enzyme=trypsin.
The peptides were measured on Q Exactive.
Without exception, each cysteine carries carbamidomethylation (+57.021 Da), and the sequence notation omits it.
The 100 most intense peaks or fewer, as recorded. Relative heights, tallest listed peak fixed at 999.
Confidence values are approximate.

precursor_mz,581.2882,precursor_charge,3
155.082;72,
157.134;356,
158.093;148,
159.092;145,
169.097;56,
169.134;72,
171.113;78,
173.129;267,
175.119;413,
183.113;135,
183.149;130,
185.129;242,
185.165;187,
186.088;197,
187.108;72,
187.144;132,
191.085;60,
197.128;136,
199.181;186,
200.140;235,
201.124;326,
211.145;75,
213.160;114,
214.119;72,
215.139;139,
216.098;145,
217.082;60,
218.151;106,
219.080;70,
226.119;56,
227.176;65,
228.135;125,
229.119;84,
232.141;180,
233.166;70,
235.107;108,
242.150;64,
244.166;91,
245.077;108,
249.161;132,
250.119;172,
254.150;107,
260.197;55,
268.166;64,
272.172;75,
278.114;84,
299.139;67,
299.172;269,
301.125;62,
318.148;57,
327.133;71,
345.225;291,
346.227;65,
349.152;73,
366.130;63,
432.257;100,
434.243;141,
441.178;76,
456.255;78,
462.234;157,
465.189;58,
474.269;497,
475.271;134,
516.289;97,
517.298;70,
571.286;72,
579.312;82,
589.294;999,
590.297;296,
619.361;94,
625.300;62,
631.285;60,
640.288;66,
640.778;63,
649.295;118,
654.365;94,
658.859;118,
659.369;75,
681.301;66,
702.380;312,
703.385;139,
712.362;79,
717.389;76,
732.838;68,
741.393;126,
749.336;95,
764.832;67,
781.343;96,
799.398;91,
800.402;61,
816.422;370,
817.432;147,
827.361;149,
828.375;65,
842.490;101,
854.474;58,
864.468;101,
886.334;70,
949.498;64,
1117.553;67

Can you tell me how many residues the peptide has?
15 amino acid residues.

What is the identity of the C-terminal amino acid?
Arginine, R.

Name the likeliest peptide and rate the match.
LANYYSDVNIDEIGR 99%

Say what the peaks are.
a2: 157.13
y1-NH3: 158.09
y1: 175.12
b2: 185.13
y2: 232.14
b3: 299.17
y3: 345.23
y3 isotope: 346.23
int ANY: 349.15
int YSD: 366.13
a4: 434.24
int NYY: 441.18
y4-H2O: 456.26
b4: 462.23
y4: 474.27
y4 isotope: 475.27
y5-H2O: 571.29
y5: 589.29
y5 isotope: 590.30
b5: 625.30
y6: 702.38
y6 isotope: 703.39
y7-NH3: 799.40
y7-NH3 isotope: 800.40
y7: 816.42
y7 isotope: 817.43
b7: 827.36
y10: 1117.55

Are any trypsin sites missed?
None were missed.

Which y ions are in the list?
y1, y2, y3, y4, y5, y6, y7 and y10.

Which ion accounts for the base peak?
m/z 589.294 is identified as y5, representing the last 5 residues (DEIGR), charge 1+.